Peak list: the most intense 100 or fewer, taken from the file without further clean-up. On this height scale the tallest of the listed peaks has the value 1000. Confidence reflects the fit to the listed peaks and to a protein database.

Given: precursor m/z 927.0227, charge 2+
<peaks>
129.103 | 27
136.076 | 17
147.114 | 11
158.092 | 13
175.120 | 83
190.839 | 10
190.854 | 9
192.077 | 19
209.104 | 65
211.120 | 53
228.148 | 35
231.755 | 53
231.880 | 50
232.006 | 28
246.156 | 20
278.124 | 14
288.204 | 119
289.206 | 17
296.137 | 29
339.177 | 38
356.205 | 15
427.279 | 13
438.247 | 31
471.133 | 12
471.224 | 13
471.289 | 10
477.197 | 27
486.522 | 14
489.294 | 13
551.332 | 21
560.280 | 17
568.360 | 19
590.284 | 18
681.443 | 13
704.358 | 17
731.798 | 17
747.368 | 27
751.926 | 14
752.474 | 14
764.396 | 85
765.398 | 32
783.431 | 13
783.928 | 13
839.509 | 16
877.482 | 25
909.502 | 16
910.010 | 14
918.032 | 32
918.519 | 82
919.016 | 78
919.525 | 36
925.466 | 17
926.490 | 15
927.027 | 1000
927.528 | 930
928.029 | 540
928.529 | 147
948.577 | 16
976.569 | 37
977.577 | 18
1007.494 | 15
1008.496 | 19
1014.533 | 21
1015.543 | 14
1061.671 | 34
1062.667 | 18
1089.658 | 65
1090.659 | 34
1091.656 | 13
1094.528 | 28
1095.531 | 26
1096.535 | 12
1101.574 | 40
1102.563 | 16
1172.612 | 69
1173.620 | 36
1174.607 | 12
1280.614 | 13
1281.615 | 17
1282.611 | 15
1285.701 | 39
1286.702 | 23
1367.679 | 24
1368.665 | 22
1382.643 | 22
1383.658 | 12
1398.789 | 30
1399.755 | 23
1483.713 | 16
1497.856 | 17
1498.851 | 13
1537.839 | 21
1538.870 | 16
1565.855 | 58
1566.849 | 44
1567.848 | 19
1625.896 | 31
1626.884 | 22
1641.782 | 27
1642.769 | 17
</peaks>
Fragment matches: 175.12 is y1 +R, 288.20 is y2 +L, 764.40 is y6, 877.48 is y7 +L, 1014.53 is y8 +H, 1101.57 is y9 +S, 1172.61 is y10 +A, 1285.70 is y11 +I, 1398.79 is y12 +L, 1497.86 is y13 +V, 1625.90 is y14 +Q, 228.15 is b2 +AR, 356.21 is b3 +Q, 568.36 is b5 +VL, 681.44 is b6 +I, 752.47 is b7 +A, 839.51 is b8 +S, 976.57 is b9 +H, 1089.66 is b10 +L, 1565.86 is b14, 783.43 is b14^2, 158.09 is y1-17, 747.37 is y6-17, 211.12 is b2-17, 339.18 is b3-17, 438.25 is b4-17, 551.33 is b5-17, 948.58 is a9, 918.03 is p-18^2, 918.52 is p-17^2, 927.03 is p^2, 278.12 is internal-ASH-18, 296.14 is internal-ASH, 477.20 is internal-PSYE, 590.28 is internal-PSYEL, 136.08 is imm Y, 289.21 is y2 iso1, 765.40 is y6 iso1, 783.93 is b14^2 iso1, 919.02 is p-17^2 iso1, 919.53 is p-17^2 iso2, 927.53 is p^2 iso1, 928.03 is p^2 iso2, 928.53 is p^2 iso3, 977.58 is b9 iso1, 1015.54 is y8 iso1, 1090.66 is b10 iso1, 1091.66 is b10 iso2, 1173.62 is y10 iso1, 1286.70 is y11 iso1, 1498.85 is y13 iso1, 1566.85 is b14 iso1, 1567.85 is b14 iso2
Likeliest peptide: ARQVLIASHLPSYELR (prob. 99%)
Modifications: none
Formula: C83H137N25O23
Calculated mass: 1852.0319 Da
Share of listed intensity explained: 82%
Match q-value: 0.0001
Source protein: Acetyl-CoA carboxylase 1 (ACACA, Q13085)
Residues: 1081-1096
Species: Homo sapiens

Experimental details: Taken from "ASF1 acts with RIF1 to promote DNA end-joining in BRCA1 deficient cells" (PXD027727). Species sampled: Homo sapiens. Conditions of this sample: strain: HEK293T; material: cells; genotype: SFB tag knock-in at endogenous RIF1 N-terminus; treatment: bait: SFB-RIF1; extract: soluble fraction, tandem affinity purification. Protease: trypsin. The instrument in this experiment was Q Exactive HF; ions were fragmented by HCD.